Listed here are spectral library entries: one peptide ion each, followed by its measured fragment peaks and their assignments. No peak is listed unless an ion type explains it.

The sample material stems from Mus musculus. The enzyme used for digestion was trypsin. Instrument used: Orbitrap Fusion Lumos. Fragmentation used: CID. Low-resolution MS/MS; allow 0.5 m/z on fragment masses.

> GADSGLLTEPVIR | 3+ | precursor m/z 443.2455
* 175.19 [4] [y1]
* 244.12 [4] [b3]
* 358.03 [30] [y6 2+]
* 414.50 [20] [y7 2+]
* 422.91 [25] [b9 2+]
* 437.42 [100] [prec-H2O 3+]
* 484.40 [51] [y4]
* 485.40 [10] [y4 isotope]
* 501.36 [14] [b6]
* 591.52 [15] [y11-H2O 2+]
* 600.57 [19] [y11 2+]
* 613.47 [8] [y5]
* 614.40 [12] [b7]
* 714.60 [5] [y6]
* 715.58 [6] [b8]
* 844.47 [6] [b9]
Assignment confidence: confident

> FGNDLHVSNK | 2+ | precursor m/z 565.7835
* 348.22 [10] [y3]
* 434.17 [6] [b4]
* 447.34 [9] [y4]
* 463.90 [11] [y8 2+]
* 492.38 [10] [y9 2+]
* 529.19 [5] [b5-H2O]
* 530.31 [8] [b5-NH3]
* 547.44 [37] [b5]
* 556.66 [100] [prec-H2O 2+]
* 584.31 [14] [y5]
* 684.44 [9] [b6]
* 697.51 [11] [y6]
* 783.49 [14] [b7]
* 984.61 [6] [b9]
Assignment confidence: confident

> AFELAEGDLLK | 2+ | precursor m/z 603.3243
* 219.19 [21] [b2]
* 348.28 [21] [b3]
* 461.33 [35] [b4]
* 488.33 [17] [y4]
* 514.42 [16] [b5-H2O]
* 532.40 [48] [b5]
* 533.30 [21] [b5 isotope]
* 545.41 [52] [y5]
* 546.39 [16] [y5 isotope]
* 594.66 [100] [prec-H2O 2+]
* 661.41 [38] [b6]
* 674.49 [52] [y6]
* 675.51 [21] [y6 isotope]
* 718.39 [17] [b7]
* 745.48 [68] [y7]
* 746.52 [32] [y7 isotope]
* 858.63 [48] [y8]
* 859.58 [20] [y8 isotope]
* 946.65 [16] [b9]
* 987.75 [47] [y9]
* 988.71 [37] [y9 isotope]
* 1059.73 [48] [b10]
* 1060.70 [27] [b10 isotope]
Assignment confidence: confident

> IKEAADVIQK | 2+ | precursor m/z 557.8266
* 242.25 [12] [b2]
* 275.18 [2] [y2]
* 371.33 [11] [b3]
* 442.41 [4] [b4]
* 487.39 [13] [y4]
* 501.43 [30] [y9 2+]
* 513.40 [4] [b5]
* 548.95 [31] [prec-H2O 2+]
* 602.43 [5] [y5]
* 628.38 [8] [b6]
* 673.48 [12] [y6]
* 674.40 [2] [y6 isotope]
* 744.57 [22] [y7]
* 745.56 [5] [y7 isotope]
* 840.59 [5] [b8]
* 855.61 [7] [y8-H2O]
* 873.63 [100] [y8]
* 874.63 [12] [y8 isotope]
* 968.67 [7] [b9]
* 969.60 [2] [b9 isotope]
Assignment confidence: confident